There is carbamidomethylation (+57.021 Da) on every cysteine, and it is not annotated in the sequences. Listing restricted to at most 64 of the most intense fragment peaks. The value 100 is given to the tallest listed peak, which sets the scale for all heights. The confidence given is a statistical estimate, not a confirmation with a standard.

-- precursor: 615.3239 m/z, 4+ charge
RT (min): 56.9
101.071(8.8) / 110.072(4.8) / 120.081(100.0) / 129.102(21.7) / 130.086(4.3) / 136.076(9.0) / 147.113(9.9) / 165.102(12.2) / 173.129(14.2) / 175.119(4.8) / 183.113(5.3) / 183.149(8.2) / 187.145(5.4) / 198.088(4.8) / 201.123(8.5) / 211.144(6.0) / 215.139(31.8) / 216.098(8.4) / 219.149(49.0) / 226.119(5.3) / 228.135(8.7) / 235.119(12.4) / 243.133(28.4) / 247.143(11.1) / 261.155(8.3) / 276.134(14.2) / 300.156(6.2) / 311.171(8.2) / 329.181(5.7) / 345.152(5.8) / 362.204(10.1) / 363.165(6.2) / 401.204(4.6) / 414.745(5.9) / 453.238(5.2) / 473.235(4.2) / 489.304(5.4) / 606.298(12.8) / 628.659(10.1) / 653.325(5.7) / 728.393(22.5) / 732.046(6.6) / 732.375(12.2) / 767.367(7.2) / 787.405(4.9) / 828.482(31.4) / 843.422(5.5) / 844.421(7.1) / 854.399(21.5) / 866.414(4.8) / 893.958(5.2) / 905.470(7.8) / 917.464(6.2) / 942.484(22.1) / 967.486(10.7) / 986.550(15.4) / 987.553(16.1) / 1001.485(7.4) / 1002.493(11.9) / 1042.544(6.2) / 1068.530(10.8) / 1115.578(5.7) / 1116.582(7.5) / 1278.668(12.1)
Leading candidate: VFQSLPHENKPLTLSNYQTNK
ID confidence: 0.99
Mods: none
Precursor mass error: +0.5 ppm
Intensity explained: 66%
Bond coverage: 13 of 20
Source protein: Cystatin-B (CSTB, P04080)
Fragment assignments: Q immonium = 101.071; H immonium = 110.072; F immonium = 120.081; y1-18 = 129.102; y1-17 = 130.086; Y immonium = 136.076; y1 = 147.113; int(SL-28) = 173.129; int(SL-18) = 183.113; int(LP-28) = 183.149; int(LT-28) = 187.145; int(QS-18) = 198.088; int(SL) = 201.123; int(LP) = 211.144; int(LT) = 215.139; int(QS) = 216.098; a2 = 219.149; int(PH) = 235.119; b2 = 247.143; y2 = 261.155; int(FQ) = 276.134; int(QSL-18) = 311.171; int(QSL) = 329.181; y3 = 362.204; int(FQS) = 363.165; y4-17 = 473.235; int(PHENK) = 606.298; y16(3+) = 628.659; y5 = 653.325; y6 = 767.367; y7 = 854.399; y15(2+) = 893.958; y16(2+) = 942.484; y8 = 967.486; y18(2+) = 1042.544; y9 = 1068.530; y11 = 1278.668
Further peaks fit a co-eluting peptide: IEGTPLETIQK, 2+, precursor 614.84. Ions: b2 = 243.133; b3 = 300.156; b4 = 401.204; y4 = 489.304; y7 = 828.482; y9 = 986.550

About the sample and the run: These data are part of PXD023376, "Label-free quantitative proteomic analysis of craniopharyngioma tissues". The biological source of the sample is Homo sapiens. Sample conditions: material: tumor tissue; clinical group: papillary craniopharyngioma. Protease used: trypsin. Note that the data were acquired on Q Exactive Plus with HCD fragmentation.